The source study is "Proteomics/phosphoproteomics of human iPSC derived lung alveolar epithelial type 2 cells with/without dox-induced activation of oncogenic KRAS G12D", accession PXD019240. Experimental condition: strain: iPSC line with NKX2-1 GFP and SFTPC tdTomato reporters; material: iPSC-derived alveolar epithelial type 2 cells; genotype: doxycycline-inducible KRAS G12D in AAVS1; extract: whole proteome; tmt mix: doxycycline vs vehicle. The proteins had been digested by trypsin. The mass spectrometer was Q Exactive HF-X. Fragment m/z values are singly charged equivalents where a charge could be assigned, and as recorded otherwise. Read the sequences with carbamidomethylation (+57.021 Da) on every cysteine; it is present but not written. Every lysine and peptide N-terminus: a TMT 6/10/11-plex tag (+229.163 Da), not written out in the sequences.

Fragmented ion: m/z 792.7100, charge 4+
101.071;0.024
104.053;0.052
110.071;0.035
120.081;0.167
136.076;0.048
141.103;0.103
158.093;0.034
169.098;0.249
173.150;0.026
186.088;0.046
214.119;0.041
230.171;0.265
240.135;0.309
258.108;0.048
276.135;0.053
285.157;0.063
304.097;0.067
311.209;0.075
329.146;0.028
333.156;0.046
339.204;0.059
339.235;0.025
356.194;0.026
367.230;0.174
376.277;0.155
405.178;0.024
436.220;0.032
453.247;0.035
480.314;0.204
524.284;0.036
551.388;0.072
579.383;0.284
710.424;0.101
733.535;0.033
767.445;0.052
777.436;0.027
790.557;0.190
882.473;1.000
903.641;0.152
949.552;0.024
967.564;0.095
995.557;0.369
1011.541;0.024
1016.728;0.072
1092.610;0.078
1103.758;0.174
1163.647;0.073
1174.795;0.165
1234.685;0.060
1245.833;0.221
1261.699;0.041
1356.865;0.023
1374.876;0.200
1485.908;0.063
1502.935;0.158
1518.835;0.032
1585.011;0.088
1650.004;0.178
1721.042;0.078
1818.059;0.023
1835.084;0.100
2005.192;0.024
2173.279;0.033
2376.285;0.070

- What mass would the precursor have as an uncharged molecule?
  The m/z less the proton mass (1.00728), all multiplied by 4, is 3166.811 Da.

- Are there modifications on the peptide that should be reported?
  No, none to report.

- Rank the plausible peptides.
  HLVMGDIPAAVNAFQEAASLLGKK
Assignment confidence: secure
Other contenders: -

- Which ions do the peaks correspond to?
  101.071: immonium Q, 104.053: immonium M, 110.071: immonium H, 120.081: immonium F, 141.103: int. PA-CO, 158.093: int. NA-CO, 169.098: int. PA, 186.088: int. NA, 214.119: int. VN, 230.171: tag ion, 240.135: int. PAA, 258.108: int. QE, 276.135: int. FQ, 285.157: int. AVN, 304.097: int. MGD, 329.146: int. QEA, 333.156: int. NAF, 339.204: int. PAAV, 339.235: a1, 356.194: int. AAVN, 367.230: b1, 376.277: y1, 405.178: int. FQE, 453.247: int. PAAVN, 480.314: b2, 524.284: int. PAAVNA, 551.388: a3, 579.383: b3, 710.424: b4, 733.535: y2, 767.445: b5, 790.557: y3, 882.473: b6, 903.641: y4, 967.564: a7, 995.557: b7, 1016.728: y5, 1092.610: b8, 1103.758: y6, 1163.647: b9, 1174.795: y7, 1234.685: b10, 1245.833: y8, 1356.865: y9-H2O, 1374.876: y9, 1485.908: y10-NH3, 1502.935: y10, 1518.835: b13, 1650.004: y11, 1721.042: y12, 1818.059: y13-NH3, 1835.084: y13, 2005.192: y15, 2173.279: y17

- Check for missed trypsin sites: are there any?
  Yes: after K23 (1 in all).